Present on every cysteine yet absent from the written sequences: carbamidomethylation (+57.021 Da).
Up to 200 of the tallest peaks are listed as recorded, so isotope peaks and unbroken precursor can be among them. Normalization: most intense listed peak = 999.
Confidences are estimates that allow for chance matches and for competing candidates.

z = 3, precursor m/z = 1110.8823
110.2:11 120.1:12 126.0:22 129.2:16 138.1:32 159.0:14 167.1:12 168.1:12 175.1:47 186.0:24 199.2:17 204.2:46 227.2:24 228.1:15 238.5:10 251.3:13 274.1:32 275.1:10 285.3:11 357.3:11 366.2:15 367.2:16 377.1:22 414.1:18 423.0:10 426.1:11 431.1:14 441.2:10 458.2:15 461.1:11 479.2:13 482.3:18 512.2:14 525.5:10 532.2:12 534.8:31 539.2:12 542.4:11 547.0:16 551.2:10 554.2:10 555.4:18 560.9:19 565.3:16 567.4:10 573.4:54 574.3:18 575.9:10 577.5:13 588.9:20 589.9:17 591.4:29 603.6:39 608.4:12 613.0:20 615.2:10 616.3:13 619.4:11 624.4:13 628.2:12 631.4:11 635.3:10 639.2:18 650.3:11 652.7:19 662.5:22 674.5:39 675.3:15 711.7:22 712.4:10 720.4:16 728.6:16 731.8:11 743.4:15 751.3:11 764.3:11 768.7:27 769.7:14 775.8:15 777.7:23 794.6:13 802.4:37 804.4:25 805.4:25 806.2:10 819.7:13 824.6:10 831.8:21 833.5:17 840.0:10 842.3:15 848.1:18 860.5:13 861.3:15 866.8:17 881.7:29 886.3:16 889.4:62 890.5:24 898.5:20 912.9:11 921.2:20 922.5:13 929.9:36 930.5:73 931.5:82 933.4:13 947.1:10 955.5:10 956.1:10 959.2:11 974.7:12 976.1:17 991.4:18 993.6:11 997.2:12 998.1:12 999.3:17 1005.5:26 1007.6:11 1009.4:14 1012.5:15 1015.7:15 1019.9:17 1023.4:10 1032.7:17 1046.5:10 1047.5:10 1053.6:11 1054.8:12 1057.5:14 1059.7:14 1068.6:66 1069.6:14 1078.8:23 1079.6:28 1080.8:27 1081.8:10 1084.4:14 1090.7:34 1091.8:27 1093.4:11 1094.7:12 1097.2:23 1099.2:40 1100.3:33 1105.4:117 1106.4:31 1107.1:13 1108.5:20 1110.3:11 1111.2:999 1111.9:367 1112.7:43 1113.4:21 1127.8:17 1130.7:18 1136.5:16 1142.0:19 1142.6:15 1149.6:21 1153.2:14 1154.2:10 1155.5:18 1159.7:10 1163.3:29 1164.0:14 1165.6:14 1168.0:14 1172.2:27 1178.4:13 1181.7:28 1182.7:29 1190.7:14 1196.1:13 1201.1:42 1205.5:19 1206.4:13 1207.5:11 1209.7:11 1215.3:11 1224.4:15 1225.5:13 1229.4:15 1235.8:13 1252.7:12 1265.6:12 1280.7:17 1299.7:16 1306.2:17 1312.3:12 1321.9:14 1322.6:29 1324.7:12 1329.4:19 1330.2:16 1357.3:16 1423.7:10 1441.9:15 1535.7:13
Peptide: RMPCAEDYLSVVLNQ[Deamidated]LCVLHEKTPVSDR
Match confidence: 0.35
Alternative assignments: RMPCAEDYLSVVLN[Deamidated]QLCVLHEKTPVSDR, probability 0.15; R[Deamidated]MPCAEDYLSVVLNQLCVLHEKTPVSDR, probability 0.10; RMPCAEDYLSVVLNQLCVLHEKTPVSDR picked at isotope +1, probability 0.10
Neutral mass: 3329.625 Da
Labelled peaks (first sequence): H immonium (110.2); y1 (175.1); a3 (357.3); b3-H2O (367.2); y3 (377.1); y5-H2O (555.4); y5 (573.4); y5 M+1 (574.3); b5 (616.3); y6 (674.5); y6 M+1 (675.3); y7 (802.4); b15 2+ (889.4); y24 3+ (929.9); y8 (931.5); b8 (1023.4); y18 2+ (1054.8); y9 (1068.6); y9 M+1 (1069.6); b9 (1136.5); y10 (1181.7); b10-H2O (1205.5); b10-H2O M+1 (1206.4); y11 (1280.7); b11 (1322.6); b22 2+ (1329.4)

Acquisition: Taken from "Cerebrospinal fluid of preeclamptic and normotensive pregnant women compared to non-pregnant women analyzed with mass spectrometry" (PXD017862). Species: Homo sapiens. Sample details: material: cerebrospinal fluid; clinical group: non-pregnant. Protease: trypsin. Fragmentation by HCD; spectra measured on Orbitrap Fusion Lumos. Fragment masses are of low resolution, good to about 0.5 m/z.